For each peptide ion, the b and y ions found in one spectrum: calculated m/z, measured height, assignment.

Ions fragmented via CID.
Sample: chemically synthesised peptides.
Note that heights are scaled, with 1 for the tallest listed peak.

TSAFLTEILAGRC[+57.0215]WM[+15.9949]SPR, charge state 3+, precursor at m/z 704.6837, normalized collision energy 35
(260.12,0.02) [b3]
(272.17,0.01) [y2]
(346.66,0.02) [y5^2+]
(359.20,0.02) [y3]
(407.19,0.04) [b4]
(426.68,0.02) [y6^2+]
(504.73,0.05) [y7^2+]
(506.24,0.03) [y4]
(520.28,0.07) [b5]
(533.24,0.19) [y8^2+]
(568.76,0.23) [y9^2+]
(621.32,0.07) [b6]
(625.30,0.09) [y10^2+]
(630.85,0.08) [b12^2+]
(681.84,0.26) [y11^2+]
(692.32,0.43) [y5]
(710.87,0.01) [b13^2+]
(746.36,0.22) [y12^2+]
(750.37,0.03) [b7]
(796.89,0.63) [y13^2+]
(852.35,0.07) [y6]
(853.43,0.65) [y14^2+]
(863.45,0.05) [b8]
(877.42,0.05) [b15^2+]
(920.94,0.04) [b16^2+]
(926.96,0.84) [y15^2+]
(962.48,1.00) [y16^2+]
(969.47,0.04) [b17^2+]
(976.53,0.03) [b9]
(1008.45,0.02) [y7]
(1047.57,0.03) [b10]
(1065.47,0.01) [y8]
(1104.59,0.01) [b11]
(1136.51,0.01) [y9]
(1249.59,0.01) [y10]
(1260.69,0.01) [b12]
(1362.68,0.01) [y11]
(1420.73,0.01) [b13]

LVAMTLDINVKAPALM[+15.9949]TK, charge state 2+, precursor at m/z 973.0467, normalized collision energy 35
(284.20,0.03) [b3]
(395.20,0.09) [y3]
(415.24,0.10) [b4]
(508.28,0.11) [y4]
(516.29,0.11) [b5]
(544.81,0.04) [y10^2+]
(579.32,0.06) [y5]
(601.35,0.06) [y11^2+]
(629.37,0.11) [b6]
(658.87,0.18) [y12^2+]
(676.37,0.94) [y6]
(715.41,0.12) [y13^2+]
(719.41,0.04) [b14^2+]
(744.40,0.58) [b7]
(747.41,0.79) [y7]
(765.93,0.29) [y14^2+]
(831.45,0.21) [y15^2+]
(849.47,0.13) [b16^2+]
(857.48,0.43) [b8]
(866.97,0.56) [y16^2+]
(875.50,0.88) [y8]
(899.99,0.29) [b17^2+]
(916.50,0.42) [y17^2+]
(974.57,0.01) [y9]
(1070.59,0.83) [b10]
(1088.61,0.64) [y10]
(1198.69,0.27) [b11]
(1201.70,0.81) [y11]
(1269.72,1.00) [b12]
(1316.72,0.48) [y12]
(1366.78,0.08) [b13]
(1429.81,0.18) [y13]
(1437.81,0.16) [b14]
(1530.86,0.27) [y14]
(1550.90,0.11) [b15]
(1661.90,0.08) [y15]
(1697.93,0.07) [b16]
(1732.93,0.03) [y16]
(1798.98,0.02) [b17]

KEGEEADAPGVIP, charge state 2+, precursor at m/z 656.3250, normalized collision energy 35
(229.15,0.04) [y2]
(258.14,0.01) [b2]
(315.17,0.01) [b3]
(328.22,0.01) [y3]
(380.16,0.01) [b7^2+]
(385.24,0.01) [y4]
(444.21,0.01) [b4]
(464.21,0.01) [b9^2+]
(482.30,0.03) [y5]
(492.72,0.01) [b10^2+]
(542.25,0.18) [b11^2+]
(553.33,0.02) [y6]
(573.25,0.01) [b5]
(598.79,1.00) [b12^2+]
(644.29,0.01) [b6]
(668.36,0.01) [y7]
(739.40,0.01) [y8]
(759.32,0.02) [b7]
(830.35,0.08) [b8]
(868.44,0.01) [y9]
(927.41,0.01) [b9]
(984.43,0.01) [b10]
(997.48,0.01) [y10]
(1054.51,0.01) [y11]
(1083.50,0.21) [b11]
(1196.58,0.24) [b12]

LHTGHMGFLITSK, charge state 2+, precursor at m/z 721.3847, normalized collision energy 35
(234.14,0.11) [y2]
(251.15,0.36) [b2]
(335.19,0.18) [y3]
(339.16,0.01) [b6^2+]
(352.20,0.09) [b3]
(383.23,0.01) [y7^2+]
(409.22,0.02) [b4]
(441.21,0.02) [b8^2+]
(448.28,0.08) [y4]
(497.75,0.04) [b9^2+]
(517.28,0.05) [y9^2+]
(546.28,0.10) [b5]
(554.29,0.07) [b10^2+]
(561.36,0.07) [y5]
(596.31,0.30) [y11^2+]
(604.82,0.04) [b11^2+]
(648.33,0.07) [b12^2+]
(664.84,0.42) [y12^2+]
(677.32,0.16) [b6]
(708.43,0.03) [y6]
(734.34,0.02) [b7]
(765.45,0.27) [y7]
(881.41,0.07) [b8]
(896.49,0.23) [y8]
(994.49,0.16) [b9]
(1033.55,0.16) [y9]
(1090.57,0.52) [y10]
(1107.58,0.36) [b10]
(1191.62,1.00) [y11]
(1208.62,0.09) [b11]
(1295.66,0.03) [b12]
(1328.68,0.01) [y12]

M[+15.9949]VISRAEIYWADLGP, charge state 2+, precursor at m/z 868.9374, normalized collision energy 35
(286.18,0.01) [y3]
(360.20,0.01) [b3]
(401.20,0.02) [y4]
(402.21,0.01) [b7^2+]
(447.23,0.01) [b4]
(472.24,0.07) [y5]
(540.28,0.01) [b9^2+]
(603.33,0.01) [b5]
(633.32,0.04) [b10^2+]
(645.83,0.01) [y11^2+]
(658.32,0.13) [y6]
(668.84,0.09) [b11^2+]
(726.35,0.51) [b12^2+]
(782.90,0.44) [b13^2+]
(795.42,0.02) [y14^2+]
(803.41,0.15) [b7]
(811.41,1.00) [b14^2+]
(821.38,0.35) [y7]
(916.49,0.30) [b8]
(934.47,0.04) [y8]
(1079.56,0.23) [b9]
(1265.63,0.15) [b10]
(1290.65,0.01) [y11]
(1336.67,0.06) [b11]
(1451.70,0.06) [b12]
(1564.78,0.05) [b13]
(1621.80,0.02) [b14]

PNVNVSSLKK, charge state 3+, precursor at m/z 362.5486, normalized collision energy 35
(138.11,0.01) [y2^2+]
(147.11,0.08) [y1]
(194.65,0.02) [y3^2+]
(212.10,0.17) [b2]
(238.17,0.12) [y4^2+]
(275.21,0.09) [y2]
(281.68,0.42) [y5^2+]
(311.17,0.12) [b3]
(331.22,0.11) [y6^2+]
(388.24,0.23) [y7^2+]
(388.29,0.23) [y3]
(425.21,0.91) [b4]
(437.77,0.34) [y8^2+]
(475.32,1.00) [y4]
(494.79,0.72) [y9^2+]
(524.28,0.60) [b5]
(562.36,0.66) [y5]
(611.31,0.02) [b6]
(661.42,0.04) [y6]
(698.35,0.01) [b7]
(775.47,0.07) [y7]
(811.43,0.01) [b8]

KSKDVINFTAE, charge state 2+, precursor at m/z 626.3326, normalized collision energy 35
(216.13,0.05) [b2]
(219.10,0.22) [y2]
(320.15,0.21) [y3]
(336.21,0.01) [b6^2+]
(344.23,0.08) [b3]
(393.23,0.03) [b7^2+]
(459.26,0.17) [b4]
(466.76,0.30) [b8^2+]
(467.21,0.30) [y4]
(517.29,0.37) [b9^2+]
(518.77,0.03) [y9^2+]
(552.81,1.00) [b10^2+]
(558.32,0.44) [b5]
(581.26,0.30) [y5]
(671.41,0.82) [b6]
(694.34,0.22) [y6]
(785.45,0.40) [b7]
(793.41,0.11) [y7]
(908.44,0.02) [y8]
(932.52,0.68) [b8]
(1033.57,0.55) [b9]
(1036.53,0.09) [y9]
(1104.60,0.17) [b10]
(1123.56,0.36) [y10]

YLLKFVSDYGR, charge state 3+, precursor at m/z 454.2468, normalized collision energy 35
(175.12,0.01) [y1]
(198.11,0.01) [y3^2+]
(232.14,0.02) [y2]
(255.62,0.01) [y4^2+]
(277.15,0.13) [b2]
(299.14,0.03) [y5^2+]
(333.20,0.01) [b5^2+]
(348.67,0.01) [y6^2+]
(382.74,0.03) [b6^2+]
(390.24,0.01) [b3]
(395.20,0.06) [y3]
(422.20,0.01) [y7^2+]
(426.25,0.02) [b7^2+]
(483.77,0.02) [b8^2+]
(486.25,0.04) [y8^2+]
(510.23,0.05) [y4]
(518.33,0.01) [b4]
(542.79,1.00) [y9^2+]
(565.30,0.01) [b9^2+]
(597.26,0.09) [y5]
(599.33,0.11) [y10^2+]
(665.40,0.01) [b5]
(696.33,0.01) [y6]
(764.47,0.03) [b6]
(843.40,0.02) [y7]
(851.50,0.01) [b7]
(966.53,0.01) [b8]
(971.49,0.01) [y8]
(1084.58,0.01) [y9]

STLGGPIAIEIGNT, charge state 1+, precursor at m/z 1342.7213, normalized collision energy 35
(404.21,0.01) [y4]
(416.21,0.01) [b5]
(513.27,0.01) [b6]
(533.26,0.03) [y5]
(626.35,0.07) [b7]
(646.34,0.08) [y6]
(697.39,0.18) [b8]
(717.38,0.11) [y7]
(810.47,0.57) [b9]
(830.46,0.01) [y8]
(927.51,0.27) [y9]
(939.51,0.62) [b10]
(984.54,0.17) [y10]
(1041.56,0.31) [y11]
(1052.60,1.00) [b11]
(1109.62,0.33) [b12]
(1154.64,0.25) [y12]
(1223.66,0.80) [b13]
(1255.69,0.01) [y13]

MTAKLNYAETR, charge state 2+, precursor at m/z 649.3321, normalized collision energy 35
(233.10,0.06) [b2]
(273.16,0.02) [b5^2+]
(276.17,0.23) [y2]
(304.13,0.06) [b3]
(320.16,0.02) [y5^2+]
(377.18,0.02) [y6^2+]
(405.21,0.08) [y3]
(411.71,0.07) [b7^2+]
(432.23,0.16) [b4]
(447.23,0.07) [b8^2+]
(476.25,0.14) [y4]
(497.77,0.16) [y8^2+]
(533.29,0.45) [y9^2+]
(545.31,0.44) [b5]
(562.28,0.05) [b10^2+]
(583.81,0.28) [y10^2+]
(659.35,1.00) [b6]
(753.35,0.81) [y6]
(822.42,0.08) [b7]
(866.44,0.93) [y7]
(893.45,0.07) [b8]
(994.53,0.17) [y8]
(1022.50,0.17) [b9]
(1065.57,0.13) [y9]
(1123.55,0.15) [b10]
(1166.62,0.01) [y10]

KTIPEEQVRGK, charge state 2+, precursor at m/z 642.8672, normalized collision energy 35
(230.15,0.01) [b2]
(343.23,0.17) [b3]
(360.24,0.03) [y3]
(459.30,0.02) [y4]
(463.25,0.01) [b8^2+]
(471.75,0.47) [y8^2+]
(528.30,0.19) [y9^2+]
(541.30,0.04) [b9^2+]
(569.33,0.13) [b5]
(569.81,0.13) [b10^2+]
(578.82,1.00) [y10^2+]
(587.36,0.07) [y5]
(698.37,0.05) [b6]
(716.40,0.12) [y6]
(826.43,0.03) [b7]
(845.45,0.01) [y7]
(925.50,0.05) [b8]
(942.50,0.94) [y8]
(1055.58,0.13) [y9]
(1138.62,0.03) [b10]
(1156.63,0.06) [y10]

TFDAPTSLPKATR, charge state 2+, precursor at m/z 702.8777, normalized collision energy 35
(249.12,0.07) [b2]
(276.17,0.02) [y2]
(343.22,0.01) [y6^2+]
(347.20,0.05) [y3]
(364.15,0.26) [b3]
(386.74,0.01) [y7^2+]
(435.19,0.08) [b4]
(437.26,0.02) [y8^2+]
(475.30,0.02) [y4]
(485.79,0.53) [y9^2+]
(521.31,0.60) [y10^2+]
(529.78,0.01) [b10^2+]
(532.24,0.01) [b5]
(565.30,0.01) [b11^2+]
(572.35,0.60) [y5]
(578.82,0.32) [y11^2+]
(633.29,0.02) [b6]
(652.35,0.06) [y12^2+]
(685.44,0.18) [y6]
(720.32,0.01) [b7]
(772.47,0.15) [y7]
(833.40,0.05) [b8]
(873.52,0.12) [y8]
(930.46,0.01) [b9]
(970.57,1.00) [y9]
(1041.61,0.07) [y10]
(1058.55,0.01) [b10]
(1129.59,0.02) [b11]
(1156.63,0.14) [y11]
(1230.64,0.02) [b12]
(1303.70,0.01) [y12]

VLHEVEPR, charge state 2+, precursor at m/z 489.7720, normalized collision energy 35
(175.12,0.02) [y1]
(213.16,0.03) [b2]
(272.17,0.38) [y2]
(350.22,0.11) [b3]
(383.70,1.00) [y6^2+]
(401.21,0.04) [y3]
(440.24,0.06) [y7^2+]
(479.26,0.06) [b4]
(500.28,0.10) [y4]
(578.33,0.04) [b5]
(629.33,0.18) [y5]
(707.37,0.30) [b6]
(766.38,0.15) [y6]
(804.43,0.01) [b7]
(879.47,0.01) [y7]

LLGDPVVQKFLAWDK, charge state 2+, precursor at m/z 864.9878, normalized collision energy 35
(262.14,0.01) [y2]
(284.20,0.01) [b3]
(399.22,0.06) [b4]
(448.22,0.05) [y3]
(454.26,0.01) [y7^2+]
(496.28,0.01) [b5]
(518.28,0.01) [y8^2+]
(519.26,0.08) [y4]
(549.32,0.01) [b10^2+]
(567.82,0.03) [y9^2+]
(595.34,0.03) [b6]
(605.86,0.01) [b11^2+]
(617.35,0.01) [y10^2+]
(632.34,0.04) [y5]
(641.38,0.01) [b12^2+]
(665.88,1.00) [y11^2+]
(694.41,0.05) [b7]
(723.39,0.03) [y12^2+]
(734.42,0.01) [b13^2+]
(751.90,0.23) [y13^2+]
(779.41,0.10) [y6]
(791.94,0.05) [b14^2+]
(808.45,0.07) [y14^2+]
(822.47,0.05) [b8]
(907.50,0.08) [y7]
(950.57,0.03) [b9]
(1035.56,0.11) [y8]
(1097.64,0.03) [b10]
(1134.63,0.13) [y9]
(1210.72,0.07) [b11]
(1233.70,0.03) [y10]
(1281.76,0.08) [b12]
(1330.75,0.31) [y11]
(1445.78,0.01) [y12]
(1467.84,0.05) [b13]
(1502.80,0.05) [y13]
(1582.86,0.03) [b14]
(1615.88,0.01) [y14]